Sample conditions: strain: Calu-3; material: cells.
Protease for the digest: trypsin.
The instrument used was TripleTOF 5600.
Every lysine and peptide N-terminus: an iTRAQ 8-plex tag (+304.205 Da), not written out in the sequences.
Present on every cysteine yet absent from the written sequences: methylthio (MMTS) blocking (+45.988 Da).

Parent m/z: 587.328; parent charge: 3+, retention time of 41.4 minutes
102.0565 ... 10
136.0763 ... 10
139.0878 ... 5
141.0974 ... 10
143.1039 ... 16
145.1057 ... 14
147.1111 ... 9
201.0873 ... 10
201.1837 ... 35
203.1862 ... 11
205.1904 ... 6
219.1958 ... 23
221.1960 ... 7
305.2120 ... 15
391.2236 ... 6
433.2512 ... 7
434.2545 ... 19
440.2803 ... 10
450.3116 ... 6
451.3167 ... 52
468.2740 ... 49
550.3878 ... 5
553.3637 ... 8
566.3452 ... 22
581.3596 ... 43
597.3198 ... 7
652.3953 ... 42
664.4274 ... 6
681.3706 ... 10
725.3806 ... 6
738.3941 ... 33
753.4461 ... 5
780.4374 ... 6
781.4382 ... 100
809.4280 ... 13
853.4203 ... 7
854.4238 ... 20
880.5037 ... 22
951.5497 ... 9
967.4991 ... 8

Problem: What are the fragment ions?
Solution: 451.3167: y1 +K; 566.3452: y2 +D; 681.3706: y3 +D; 738.3941: y4 +G; 809.4280: y5 +A; 468.2740: b1 +Y; 581.3596: b2 +L; 652.3953: b3 +A; 781.4382: b4 +E; 880.5037: b5 +V; 951.5497: b6 +A; 440.2803: a1; 553.3637: a2; 753.4461: a4; 201.0873: int. AE; 136.0763: imm. Y; 305.2120: cleaved tag

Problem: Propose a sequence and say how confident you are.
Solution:
  YLAEVAAGDDK: confident

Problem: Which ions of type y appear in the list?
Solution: y1, y2, y3, y4 and y5.

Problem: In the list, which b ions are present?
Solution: b1, b2, b3, b4, b5 and b6.

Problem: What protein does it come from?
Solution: 14-3-3 protein zeta/delta (YWHAZ, P63104), residues 128 to 138.

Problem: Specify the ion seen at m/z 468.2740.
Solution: What appears at m/z 468.2740 is b1, namely the first residue (Y), charge 1+.